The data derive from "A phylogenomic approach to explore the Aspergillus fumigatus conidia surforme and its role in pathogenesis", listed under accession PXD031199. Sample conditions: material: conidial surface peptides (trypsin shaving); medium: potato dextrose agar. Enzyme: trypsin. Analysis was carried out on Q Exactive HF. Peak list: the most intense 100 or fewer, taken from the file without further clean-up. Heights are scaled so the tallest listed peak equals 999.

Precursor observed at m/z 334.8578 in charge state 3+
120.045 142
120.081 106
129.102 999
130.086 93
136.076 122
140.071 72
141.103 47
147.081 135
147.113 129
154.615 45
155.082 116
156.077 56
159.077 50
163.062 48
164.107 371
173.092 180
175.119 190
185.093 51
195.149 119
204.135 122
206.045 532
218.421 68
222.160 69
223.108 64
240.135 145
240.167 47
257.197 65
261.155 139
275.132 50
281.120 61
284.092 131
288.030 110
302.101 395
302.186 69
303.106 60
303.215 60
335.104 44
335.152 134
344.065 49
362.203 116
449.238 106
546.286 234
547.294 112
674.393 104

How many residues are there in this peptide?
Length: 10 residues.

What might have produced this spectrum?
#1 AEKKPSTGGK, 99%

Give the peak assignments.
129.102 (y1-H2O) | 130.086 (y1-NH3) | 147.113 (y1) | 173.092 (a2) | 204.135 (y2) | 261.155 (y3) | 362.203 (y4) | 449.238 (y5) | 546.286 (y6) | 547.294 (y6+i) | 674.393 (y7)

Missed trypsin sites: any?
Yes, 1; the enzyme did not cut after K3.

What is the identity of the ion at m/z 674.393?
Assignment for m/z 674.393: y7, i.e. the last 7 residues (KPSTGGK), charge 1+.

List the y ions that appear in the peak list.
y1, y2, y3, y4, y5, y6 and y7.